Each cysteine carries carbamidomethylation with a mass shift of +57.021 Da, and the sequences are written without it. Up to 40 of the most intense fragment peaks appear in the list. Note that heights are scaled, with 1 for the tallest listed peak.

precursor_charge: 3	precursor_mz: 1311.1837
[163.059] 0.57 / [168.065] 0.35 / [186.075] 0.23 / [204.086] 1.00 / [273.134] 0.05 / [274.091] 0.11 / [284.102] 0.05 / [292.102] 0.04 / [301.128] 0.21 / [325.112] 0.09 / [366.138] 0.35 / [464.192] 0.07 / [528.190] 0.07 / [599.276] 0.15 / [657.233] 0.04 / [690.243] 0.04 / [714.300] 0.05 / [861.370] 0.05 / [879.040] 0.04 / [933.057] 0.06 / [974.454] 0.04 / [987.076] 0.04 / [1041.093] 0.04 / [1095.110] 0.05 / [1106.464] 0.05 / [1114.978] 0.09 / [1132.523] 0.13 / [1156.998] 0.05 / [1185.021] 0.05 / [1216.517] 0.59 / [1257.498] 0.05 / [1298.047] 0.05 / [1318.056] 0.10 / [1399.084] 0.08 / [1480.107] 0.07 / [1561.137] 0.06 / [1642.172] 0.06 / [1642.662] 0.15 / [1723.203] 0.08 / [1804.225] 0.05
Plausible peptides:
* YHYNGSLM(+15.99)DGTLFDSSYSR, glycosylated (about 1703 Da of glycan, composition uncertain) | fairly confident, 90%
Precursor neutral mass: 3930.529 Da
Identified fragments: 599.276 y5+; 714.300 y6+; 861.370 y7+; 974.454 y8+; 1132.523 y10+; 301.128 b2+; 464.192 b3+; 273.134 a2+; 168.065 HexNAc-2H2O; 186.075 HexNAc-H2O; 204.086 HexNAc; 366.138 HexHexNAc; 528.190 Hex2HexNAc; 879.040 Y2+++; 933.057 Y3+++; 987.076 Y4+++; 1041.093 Y5+++; 1114.978 Y0++; 1216.517 Y1++; 1318.056 Y2++; 1399.084 Y3++; 1480.107 Y4++; 1561.137 Y5++

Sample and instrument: Proteolysis: trypsin. MS/MS fragmentation: HCD.